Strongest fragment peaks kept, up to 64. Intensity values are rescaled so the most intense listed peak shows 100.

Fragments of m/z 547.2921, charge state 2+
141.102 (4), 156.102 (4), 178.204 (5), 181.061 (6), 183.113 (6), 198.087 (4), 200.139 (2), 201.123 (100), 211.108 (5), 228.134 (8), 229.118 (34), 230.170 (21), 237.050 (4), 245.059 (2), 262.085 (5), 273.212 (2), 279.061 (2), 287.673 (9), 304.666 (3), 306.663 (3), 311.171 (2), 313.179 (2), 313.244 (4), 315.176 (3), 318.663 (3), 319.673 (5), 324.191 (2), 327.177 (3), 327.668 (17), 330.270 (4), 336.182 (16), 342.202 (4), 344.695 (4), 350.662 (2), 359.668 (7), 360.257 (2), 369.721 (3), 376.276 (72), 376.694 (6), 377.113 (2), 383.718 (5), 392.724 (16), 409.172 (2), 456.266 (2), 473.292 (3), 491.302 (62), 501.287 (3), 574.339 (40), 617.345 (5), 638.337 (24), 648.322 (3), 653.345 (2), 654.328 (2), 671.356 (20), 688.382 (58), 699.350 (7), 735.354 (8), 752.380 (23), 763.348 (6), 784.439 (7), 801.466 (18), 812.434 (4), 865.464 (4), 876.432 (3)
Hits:
1) DILNM(+15.99)DK(+229.16) - 0.99
Precursor error: +0.8 ppm; Explained intensity: 70%; Precursor neutral mass: 1092.570 Da
Marked peaks:
201.123  a2+
376.276  y1+
491.302  y2+
688.382  y4-CH4SO+
574.339  y3-CH4SO+
229.118  b2+
638.337  y3+
752.380  y4+
230.170  cleaved tag
801.466  y5-CH4SO+
735.354  y4-NH3+
228.134  int(LN)
376.694  y4++
262.085  int(NM(+15.99))
211.108  b2-H2O+
865.464  y5+
344.695  y4-CH4SO++
342.202  b3+
473.292  y2-H2O+
377.113  int(NM(+15.99)D)
200.139  int(LN-CO)
324.191  b3-H2O+

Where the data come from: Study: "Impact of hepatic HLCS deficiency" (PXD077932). The sample was taken from Mus musculus. Sample details: run type: fraction series; material: liver; genotype: Hlcs floxed; time: 24 h fasted; tmt mix: eGFP-injected control and iCre-injected Hlcs liver knockout; fraction: 9. The digesting enzyme was trypsin. The instrument in this experiment was Orbitrap Fusion Lumos; ions were fragmented by HCD.